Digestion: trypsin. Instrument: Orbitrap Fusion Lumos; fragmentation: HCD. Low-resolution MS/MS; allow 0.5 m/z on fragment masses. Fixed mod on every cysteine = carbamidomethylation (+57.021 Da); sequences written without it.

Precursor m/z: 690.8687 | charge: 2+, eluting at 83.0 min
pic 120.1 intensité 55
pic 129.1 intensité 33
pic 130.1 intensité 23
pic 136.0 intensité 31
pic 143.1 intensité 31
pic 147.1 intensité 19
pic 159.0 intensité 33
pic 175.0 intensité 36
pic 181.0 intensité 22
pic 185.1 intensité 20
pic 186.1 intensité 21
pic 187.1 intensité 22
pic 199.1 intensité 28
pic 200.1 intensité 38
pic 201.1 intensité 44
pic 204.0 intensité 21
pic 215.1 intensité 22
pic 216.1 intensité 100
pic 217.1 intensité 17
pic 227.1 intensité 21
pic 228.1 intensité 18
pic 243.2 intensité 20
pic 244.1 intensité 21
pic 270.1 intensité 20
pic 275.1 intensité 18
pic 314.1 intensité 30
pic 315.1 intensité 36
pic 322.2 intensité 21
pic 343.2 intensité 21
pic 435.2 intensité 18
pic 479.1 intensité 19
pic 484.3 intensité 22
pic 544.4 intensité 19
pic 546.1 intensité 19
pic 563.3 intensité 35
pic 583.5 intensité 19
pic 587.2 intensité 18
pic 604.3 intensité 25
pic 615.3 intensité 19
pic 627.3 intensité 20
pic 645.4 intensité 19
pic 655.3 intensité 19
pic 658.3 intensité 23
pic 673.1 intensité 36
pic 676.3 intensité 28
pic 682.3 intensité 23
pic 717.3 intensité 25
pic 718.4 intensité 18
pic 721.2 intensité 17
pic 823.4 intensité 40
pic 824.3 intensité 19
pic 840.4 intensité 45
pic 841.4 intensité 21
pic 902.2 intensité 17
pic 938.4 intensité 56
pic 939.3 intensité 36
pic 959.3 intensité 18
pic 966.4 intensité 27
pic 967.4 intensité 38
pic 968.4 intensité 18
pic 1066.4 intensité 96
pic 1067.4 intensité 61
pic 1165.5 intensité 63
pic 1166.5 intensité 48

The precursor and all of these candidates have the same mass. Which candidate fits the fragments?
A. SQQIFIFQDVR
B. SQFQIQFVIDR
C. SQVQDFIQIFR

Selected: C, SQVQDFIQIFR. Matches (b and y ions) = 6 for A, 5 for B and 12 for C.

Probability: 0.99
Fragment assignments: 175.0 (y1), 322.2 (y2), 435.2 (y3), 563.3 (y4), 676.3 (y5), 823.4 (y6), 938.4 (y7), 1066.4 (y8), 1165.5 (y9), 583.5 (y9²⁺), 216.1 (b2), 315.1 (b3), 546.1 (y4-NH3), 658.3 (y5-H2O), 199.1 (b2-NH3), 120.1 (immonium F), 824.3 (y6+i), 939.3 (y7+i), 1067.4 (y8+i), 1166.5 (y9+i)